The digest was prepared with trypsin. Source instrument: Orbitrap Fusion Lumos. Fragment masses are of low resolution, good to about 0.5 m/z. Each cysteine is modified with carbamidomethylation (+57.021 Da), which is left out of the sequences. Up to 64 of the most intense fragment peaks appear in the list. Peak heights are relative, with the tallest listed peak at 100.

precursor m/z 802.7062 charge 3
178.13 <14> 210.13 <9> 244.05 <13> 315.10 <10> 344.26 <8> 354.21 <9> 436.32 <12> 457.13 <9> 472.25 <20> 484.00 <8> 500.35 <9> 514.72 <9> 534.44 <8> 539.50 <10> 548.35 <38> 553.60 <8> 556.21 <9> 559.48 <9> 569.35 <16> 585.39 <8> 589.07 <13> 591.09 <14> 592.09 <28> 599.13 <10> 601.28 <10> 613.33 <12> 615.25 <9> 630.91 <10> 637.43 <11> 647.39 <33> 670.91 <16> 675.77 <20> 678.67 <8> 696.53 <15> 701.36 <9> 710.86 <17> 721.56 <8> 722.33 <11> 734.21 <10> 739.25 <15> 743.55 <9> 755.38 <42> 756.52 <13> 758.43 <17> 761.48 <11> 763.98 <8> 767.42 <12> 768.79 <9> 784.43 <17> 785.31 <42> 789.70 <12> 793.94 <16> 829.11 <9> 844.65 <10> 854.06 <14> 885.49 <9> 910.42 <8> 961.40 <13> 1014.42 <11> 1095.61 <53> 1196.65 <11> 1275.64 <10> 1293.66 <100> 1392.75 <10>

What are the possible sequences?
* ADGLETIEGQVPTPNEPADHCR	99%

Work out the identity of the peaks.
- y3, 472.25
- y6, 755.38
- y9, 1095.61
- y10, 1196.65
- y11, 1293.66
- y11++, 647.39
- y12, 1392.75
- y14++, 789.70
- y15++, 854.06
- y17++, 961.40
- b3, 244.05
- b10, 1014.42
- b11-H2O++ or y9++, 548.35
- b6-H2O or y4-H2O, 569.35
- y16++ or b18++, 910.42
- y6 isotope, 756.52

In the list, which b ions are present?
b3 and b10.

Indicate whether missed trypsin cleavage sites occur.
No missed cleavages.